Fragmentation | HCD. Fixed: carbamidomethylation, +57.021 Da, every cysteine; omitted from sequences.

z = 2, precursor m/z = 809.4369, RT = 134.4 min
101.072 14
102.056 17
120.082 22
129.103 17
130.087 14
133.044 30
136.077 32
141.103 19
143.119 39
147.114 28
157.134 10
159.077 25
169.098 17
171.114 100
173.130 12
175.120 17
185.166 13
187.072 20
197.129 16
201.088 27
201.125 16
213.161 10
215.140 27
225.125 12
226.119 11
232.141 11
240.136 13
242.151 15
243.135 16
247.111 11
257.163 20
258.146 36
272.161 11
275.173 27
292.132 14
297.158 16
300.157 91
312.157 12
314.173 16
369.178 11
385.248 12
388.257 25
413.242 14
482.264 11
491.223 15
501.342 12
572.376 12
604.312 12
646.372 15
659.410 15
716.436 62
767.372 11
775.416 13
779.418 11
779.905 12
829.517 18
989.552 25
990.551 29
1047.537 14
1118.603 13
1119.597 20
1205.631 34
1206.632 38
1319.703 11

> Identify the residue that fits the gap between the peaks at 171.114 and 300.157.
The residue mass of glutamate (E) is 129.043, which matches the gap of 129.043.

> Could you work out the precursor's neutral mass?
M = (m/z − 1.00728) × 2 = 1616.859 Da.

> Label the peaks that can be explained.
y1 147.11, y2 275.17, y3 388.26, y4 501.34, y5 572.38, y6 659.41, y7 716.44, y8 829.52, y9 989.55, y10 1118.60, y11 1205.63, b2 171.11, b3 300.16, b4 413.24, y1-H2O 129.10, y1-NH3 130.09, y2-H2O 257.16, y2-NH3 258.15, b5-H2O 482.26, a2 143.12, a3 272.16, a4 385.25, internal SA 159.08, internal LS-CO 173.13, internal AE 201.09, internal LS 201.13, internal EL-CO 215.14, internal EL-H2O 225.13, internal IQ 242.15, internal EL 243.14, internal AEL 314.17, immonium Q 101.07, immonium E 102.06, immonium C(cam) 133.04, y9 M+1 990.55, y11 M+1 1206.63

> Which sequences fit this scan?
VAELSECIGSALIQK (prob. 0.99)

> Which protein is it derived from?
Long-chain-fatty-acid--CoA ligase 1 (ACSL1, P33121), residues 126 to 140.

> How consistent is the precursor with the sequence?
The m/z calculates to 809.4295, so the error is +9.2 ppm.